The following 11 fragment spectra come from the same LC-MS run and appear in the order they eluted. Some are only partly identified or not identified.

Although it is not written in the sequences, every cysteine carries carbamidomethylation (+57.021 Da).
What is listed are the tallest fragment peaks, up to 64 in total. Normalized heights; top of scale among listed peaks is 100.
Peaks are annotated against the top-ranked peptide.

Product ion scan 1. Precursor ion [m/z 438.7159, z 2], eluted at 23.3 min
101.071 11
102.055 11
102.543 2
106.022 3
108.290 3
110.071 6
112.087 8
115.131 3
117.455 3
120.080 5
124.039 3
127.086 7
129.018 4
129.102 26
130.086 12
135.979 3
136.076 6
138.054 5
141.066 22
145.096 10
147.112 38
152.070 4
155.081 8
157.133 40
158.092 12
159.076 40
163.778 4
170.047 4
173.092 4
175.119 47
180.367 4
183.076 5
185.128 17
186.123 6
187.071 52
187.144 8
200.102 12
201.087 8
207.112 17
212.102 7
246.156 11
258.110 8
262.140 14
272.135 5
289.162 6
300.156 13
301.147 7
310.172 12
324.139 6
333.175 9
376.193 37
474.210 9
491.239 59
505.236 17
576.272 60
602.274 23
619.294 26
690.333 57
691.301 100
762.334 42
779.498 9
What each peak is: 102.055 (Imm-E), 129.102 (y1-H2O+), 130.086 (y1-NH3+), 147.112 (y1+), 157.133 (a2+), 185.128 (b2+), 300.156 (b3+), 576.272 (y4+), 691.301 (y5+), 762.334 (y6+)
Likeliest peptide: LADWENK at M+1
ID confidence: fairly confident
Alternatives: none close
Share of listed intensity explained: 35%
Residues the ladder does not order: W4-N6

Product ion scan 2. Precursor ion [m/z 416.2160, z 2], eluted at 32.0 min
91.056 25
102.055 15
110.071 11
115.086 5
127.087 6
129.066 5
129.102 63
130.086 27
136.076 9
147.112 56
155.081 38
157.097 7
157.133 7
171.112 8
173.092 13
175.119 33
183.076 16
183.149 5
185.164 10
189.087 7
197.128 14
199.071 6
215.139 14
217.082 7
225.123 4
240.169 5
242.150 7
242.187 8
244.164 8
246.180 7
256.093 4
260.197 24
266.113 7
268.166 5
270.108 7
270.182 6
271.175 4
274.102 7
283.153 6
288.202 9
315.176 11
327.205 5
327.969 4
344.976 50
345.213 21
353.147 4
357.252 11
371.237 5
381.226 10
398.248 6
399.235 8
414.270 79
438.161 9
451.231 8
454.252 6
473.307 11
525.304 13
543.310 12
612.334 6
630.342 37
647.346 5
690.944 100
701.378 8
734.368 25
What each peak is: 102.055 (a1+), 129.102 (y1-H2O+), 130.086 (y1-NH3+), 147.112 (y1+), 173.092 (a2+), 183.076 (b2-H2O+), 242.187 (y2-H2O+), 256.093 (internal-SEG-H2O), 260.197 (y2+), 268.166 (internal-GPL), 270.108 (b3-H2O+), 274.102 (internal-SEG), 357.252 (y3+), 414.270 (y4+), 525.304 (y5-H2O+), 543.310 (y5+), 612.334 (y6-H2O+), 630.342 (y6+), 701.378 (y7+)
Likeliest peptide: EASEGPLK at M+1
ID confidence: fairly confident
Alternatives: none close
Share of listed intensity explained: 42%
Residues the ladder does not order: none

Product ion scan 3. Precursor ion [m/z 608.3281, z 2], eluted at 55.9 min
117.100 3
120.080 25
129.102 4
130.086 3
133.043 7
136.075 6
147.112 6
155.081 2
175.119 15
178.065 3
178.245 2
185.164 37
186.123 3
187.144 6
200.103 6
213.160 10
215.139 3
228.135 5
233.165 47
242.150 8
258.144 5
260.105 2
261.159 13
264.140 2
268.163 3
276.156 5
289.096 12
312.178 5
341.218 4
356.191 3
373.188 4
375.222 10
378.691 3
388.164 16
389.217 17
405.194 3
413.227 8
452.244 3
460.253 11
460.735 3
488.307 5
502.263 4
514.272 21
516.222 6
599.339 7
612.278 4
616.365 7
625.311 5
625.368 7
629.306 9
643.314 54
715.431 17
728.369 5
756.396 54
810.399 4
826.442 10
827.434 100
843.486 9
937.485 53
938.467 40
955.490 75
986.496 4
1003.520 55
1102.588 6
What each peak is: no assignments
Likeliest peptide: no reliable match

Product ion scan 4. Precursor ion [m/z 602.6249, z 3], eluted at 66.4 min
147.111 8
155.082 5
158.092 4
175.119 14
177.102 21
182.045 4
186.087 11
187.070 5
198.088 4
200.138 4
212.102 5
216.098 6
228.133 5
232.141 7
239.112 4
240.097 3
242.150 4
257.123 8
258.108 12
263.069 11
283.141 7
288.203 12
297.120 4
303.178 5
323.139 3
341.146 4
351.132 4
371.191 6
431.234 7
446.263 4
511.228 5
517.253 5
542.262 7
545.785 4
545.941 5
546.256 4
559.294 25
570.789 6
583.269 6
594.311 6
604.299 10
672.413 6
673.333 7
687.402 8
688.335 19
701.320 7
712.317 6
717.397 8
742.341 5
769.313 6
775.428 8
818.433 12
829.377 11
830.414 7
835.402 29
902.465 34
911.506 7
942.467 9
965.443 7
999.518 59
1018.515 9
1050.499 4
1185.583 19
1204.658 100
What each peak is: 158.092 (y1-NH3+), 175.119 (y1+), 187.070 (b2+), 198.088 (internal-GAS-H2O), 216.098 (internal-GAS), 232.141 (y2+), 240.097 (b3-H2O+), 257.123 (internal-QGA), 258.108 (b3+), 303.178 (y3+), 371.191 (b4+), 431.234 (y4+), 542.262 (y5-NH3+), 559.294 (y5+), 688.335 (y6+), 835.402 (y7+), 1050.499 (y9+)
Likeliest peptide: ADALQQGASQFEQQAGR at M+1
ID confidence: confident
Alternatives: none close
Share of listed intensity explained: 25%
Residues the ladder does not order: A1-D2, Q5-A8, S9-Q10

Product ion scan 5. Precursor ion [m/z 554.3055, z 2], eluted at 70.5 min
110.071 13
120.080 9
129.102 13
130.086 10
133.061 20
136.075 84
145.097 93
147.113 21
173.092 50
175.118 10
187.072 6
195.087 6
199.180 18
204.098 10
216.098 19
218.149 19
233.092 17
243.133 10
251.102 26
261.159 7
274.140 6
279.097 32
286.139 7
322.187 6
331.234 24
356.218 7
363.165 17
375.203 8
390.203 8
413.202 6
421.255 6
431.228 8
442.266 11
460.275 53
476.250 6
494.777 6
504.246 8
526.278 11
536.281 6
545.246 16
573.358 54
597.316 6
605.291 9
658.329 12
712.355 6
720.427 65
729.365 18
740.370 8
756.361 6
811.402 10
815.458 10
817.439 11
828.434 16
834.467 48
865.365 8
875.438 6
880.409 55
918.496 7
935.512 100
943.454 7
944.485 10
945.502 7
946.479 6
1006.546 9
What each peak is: no assignments
Likeliest peptide: unknown

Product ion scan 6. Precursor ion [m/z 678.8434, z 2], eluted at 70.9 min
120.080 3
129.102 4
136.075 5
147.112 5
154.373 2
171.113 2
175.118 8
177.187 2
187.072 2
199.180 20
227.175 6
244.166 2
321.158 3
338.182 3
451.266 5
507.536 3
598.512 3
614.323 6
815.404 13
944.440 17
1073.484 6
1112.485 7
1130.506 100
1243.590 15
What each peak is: 136.075 (Imm-Y), 171.113 (internal-LG), 175.118 (y1+), 187.072 (internal-GE), 199.180 (a2+), 227.175 (b2+), 321.158 (y2-NH3+), 338.182 (y2+), 451.266 (y3+), 614.323 (y4+), 815.404 (y6+), 944.440 (y7+), 1073.484 (y8+), 1112.485 (y9-H2O+), 1130.506 (y9+), 1243.590 (y10+)
Likeliest peptide: ILGEENSYIYR
ID confidence: confident
Alternatives: none close
Error: +0.1 ppm
Share of listed intensity explained: 90%
Peptide ends: one end was not made by the enzyme
Residues the ladder does not order: N6-S7

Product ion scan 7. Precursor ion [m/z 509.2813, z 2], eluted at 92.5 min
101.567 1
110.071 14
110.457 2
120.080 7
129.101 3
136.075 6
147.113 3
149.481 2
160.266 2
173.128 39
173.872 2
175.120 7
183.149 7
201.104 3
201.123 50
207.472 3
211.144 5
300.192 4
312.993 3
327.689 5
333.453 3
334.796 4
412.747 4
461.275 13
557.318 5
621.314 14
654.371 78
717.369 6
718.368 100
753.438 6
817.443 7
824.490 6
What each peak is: 173.128 (a2+), 175.120 (y1+), 183.149 (internal-PL-CO), 201.123 (b2+), 211.144 (internal-PL), 300.192 (b3+), 557.318 (y4-CH4SO+), 621.314 (y4+), 654.371 (y5-CH4SO+), 718.368 (y5+), 753.438 (y6-CH4SO+), 817.443 (y6+)
Likeliest peptide: SLVPLWM[+15.9949]R
ID confidence: tentative
Alternatives: SLVPLW[+15.9949]MR (doubtful)
Same sequence; the site is what is uncertain.

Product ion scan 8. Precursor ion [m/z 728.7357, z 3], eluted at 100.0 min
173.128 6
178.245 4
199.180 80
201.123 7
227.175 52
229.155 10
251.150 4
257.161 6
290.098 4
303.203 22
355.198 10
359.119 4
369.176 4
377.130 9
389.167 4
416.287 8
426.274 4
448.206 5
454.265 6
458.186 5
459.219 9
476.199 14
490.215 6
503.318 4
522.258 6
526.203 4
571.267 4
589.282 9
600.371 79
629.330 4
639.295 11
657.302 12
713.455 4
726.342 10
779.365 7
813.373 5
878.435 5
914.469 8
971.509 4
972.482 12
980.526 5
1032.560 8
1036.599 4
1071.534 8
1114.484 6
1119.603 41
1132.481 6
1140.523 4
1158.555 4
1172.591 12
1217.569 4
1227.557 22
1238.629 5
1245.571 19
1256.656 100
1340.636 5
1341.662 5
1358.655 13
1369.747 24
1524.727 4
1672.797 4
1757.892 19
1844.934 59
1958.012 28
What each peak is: 173.128 (internal-IS-CO), 199.180 (a2+), 201.123 (internal-IS), 227.175 (b2+), 229.155 (y2-NH3+), 251.150 (internal-IH), 290.098 (internal-SSD), 303.203 (y3+), 355.198 (internal-PSIG), 377.130 (internal-SSSD), 389.167 (internal-SSDV), 416.287 (y4+), 454.265 (internal-PSIGV), 503.318 (y5+), 600.371 (y6+), 713.455 (y7+), 914.469 (y17-NH3++), 1032.560 (y9+), 1119.603 (y10+), 1256.656 (y11+), 1369.747 (y12+), 1757.892 (y16+), 1844.934 (y17+), 1958.012 (y18+)
Likeliest peptide: LLISSSDVIHSW[+31.9898]TIPSIGVK
ID confidence: fairly confident
Alternatives: none close
Error: +0.7 ppm
Share of listed intensity explained: 68%
Residues the ladder does not order: S5-V8, W12-T13, G18-K20

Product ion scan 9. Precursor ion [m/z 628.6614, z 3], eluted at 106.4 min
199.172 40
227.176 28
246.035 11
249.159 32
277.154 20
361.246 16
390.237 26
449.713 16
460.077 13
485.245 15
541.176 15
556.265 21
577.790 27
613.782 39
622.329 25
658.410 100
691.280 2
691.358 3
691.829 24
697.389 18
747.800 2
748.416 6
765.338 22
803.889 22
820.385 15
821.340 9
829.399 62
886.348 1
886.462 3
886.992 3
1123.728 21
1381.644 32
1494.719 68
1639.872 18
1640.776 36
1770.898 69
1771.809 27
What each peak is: 227.176 (b2+), 249.159 (internal-LY-CO), 277.154 (internal-LY), 361.246 (y3+), 390.237 (b3+), 658.410 (y6+), 820.385 (y14-H2O++), 829.399 (y14++), 1381.644 (y12+), 1494.719 (y13+), 1640.776 (y14-NH3+), 1770.898 (y15+)
Likeliest peptide: LLYLLDEVNDPSITLK, carrying a calcium ion in place of two protons (+37.947 Da) at an undetermined site
ID confidence: tentative
Alternatives: none close

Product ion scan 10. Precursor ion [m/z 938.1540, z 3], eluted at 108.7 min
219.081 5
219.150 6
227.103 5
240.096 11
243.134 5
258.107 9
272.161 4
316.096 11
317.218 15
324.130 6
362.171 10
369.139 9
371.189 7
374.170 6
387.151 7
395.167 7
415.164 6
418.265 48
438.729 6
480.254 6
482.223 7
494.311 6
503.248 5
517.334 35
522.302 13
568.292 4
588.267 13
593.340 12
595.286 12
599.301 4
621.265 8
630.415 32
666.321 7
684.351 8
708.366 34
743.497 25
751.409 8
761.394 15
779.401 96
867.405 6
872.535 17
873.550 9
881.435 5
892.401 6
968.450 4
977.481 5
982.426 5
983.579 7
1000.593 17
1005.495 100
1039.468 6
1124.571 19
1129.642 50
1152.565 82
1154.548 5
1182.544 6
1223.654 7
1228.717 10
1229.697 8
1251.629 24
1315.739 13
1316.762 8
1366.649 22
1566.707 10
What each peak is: 219.081 (internal-MS), 227.103 (internal-PE), 240.096 (internal-EQ-H2O), 243.134 (internal-EL), 258.107 (internal-EQ), 272.161 (internal-TGI), 317.218 (y3+), 324.130 (internal-HAD), 369.139 (internal-EQE-H2O), 371.189 (internal-QEI), 387.151 (internal-EQE), 395.167 (internal-HADA), 418.265 (y4+), 517.334 (y5+), 630.415 (y6+), 743.497 (y7+), 872.535 (y8+), 983.579 (y9-NH3+), 1000.593 (y9+), 1039.468 (b10+), 1124.571 (a11+), 1129.642 (y10+), 1152.565 (b11+), 1228.717 (y11+), 1251.629 (b12+), 1315.739 (y12+), 1366.649 (b13+), 1566.707 (b15-H2O+)
Likeliest peptide: YAAIHADAPELVDMSVEQEILVTGIK
ID confidence: leaning
Alternatives: none close

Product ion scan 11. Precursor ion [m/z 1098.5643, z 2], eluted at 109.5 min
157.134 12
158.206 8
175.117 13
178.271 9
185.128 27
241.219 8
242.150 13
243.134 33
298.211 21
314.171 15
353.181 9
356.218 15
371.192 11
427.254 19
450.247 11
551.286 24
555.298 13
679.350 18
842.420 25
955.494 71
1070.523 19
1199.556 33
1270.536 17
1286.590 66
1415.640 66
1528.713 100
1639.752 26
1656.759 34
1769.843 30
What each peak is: no assignments
Likeliest peptide: no peptide assigned

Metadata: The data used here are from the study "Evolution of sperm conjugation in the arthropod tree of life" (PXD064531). Experimental condition: organism: Lepyronia quadrangularis; material: spermatostyles (pooled from several males); extract: SDS-PAGE gel slice, in-gel tryptic digest; fraction: gel slice 4. The enzyme used for digestion was trypsin. Instrument for these spectra: Orbitrap Fusion Lumos.